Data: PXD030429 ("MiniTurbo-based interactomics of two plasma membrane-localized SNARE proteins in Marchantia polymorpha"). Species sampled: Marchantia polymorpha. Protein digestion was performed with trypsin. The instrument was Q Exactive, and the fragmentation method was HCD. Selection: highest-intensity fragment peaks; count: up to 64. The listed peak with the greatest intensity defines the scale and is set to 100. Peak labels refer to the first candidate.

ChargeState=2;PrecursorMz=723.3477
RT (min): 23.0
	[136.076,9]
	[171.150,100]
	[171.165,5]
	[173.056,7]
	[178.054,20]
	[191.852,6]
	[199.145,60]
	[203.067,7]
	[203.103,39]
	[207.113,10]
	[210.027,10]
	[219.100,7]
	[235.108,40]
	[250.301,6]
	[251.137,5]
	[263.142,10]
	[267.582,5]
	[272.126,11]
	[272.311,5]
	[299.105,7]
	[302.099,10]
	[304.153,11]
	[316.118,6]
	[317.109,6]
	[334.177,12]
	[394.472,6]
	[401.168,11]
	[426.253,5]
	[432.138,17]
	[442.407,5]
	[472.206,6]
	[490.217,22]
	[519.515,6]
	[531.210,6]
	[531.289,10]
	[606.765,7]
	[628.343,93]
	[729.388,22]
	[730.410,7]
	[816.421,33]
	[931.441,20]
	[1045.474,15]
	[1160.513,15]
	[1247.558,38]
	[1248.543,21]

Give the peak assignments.
203.103 -> y2+ +PS, 304.153 -> y3+ +T, 531.289 -> y5+ +AR, 628.343 -> y6+ +P, 729.388 -> y7+ +T, 816.421 -> y8+ +S, 931.441 -> y9+ +D, 1045.474 -> y10+ +N, 1160.513 -> y11+ +D, 1247.558 -> y12+ +S, 199.145 -> b2+ +VV, 171.150 -> a2+, 203.067 -> int. SD, 317.109 -> int. SDN, 401.168 -> int. DSTP, 432.138 -> int. SDND

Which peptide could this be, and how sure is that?
VVSDNDSTPARTPS
Assignment confidence: 99%

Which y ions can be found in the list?
y2, y3, y5, y6, y7, y8, y9, y10, y11 and y12.

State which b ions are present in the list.
b2.

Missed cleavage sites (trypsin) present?
1, after R11.

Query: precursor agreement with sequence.
Calc. m/z 723.3470, error +1.0 ppm.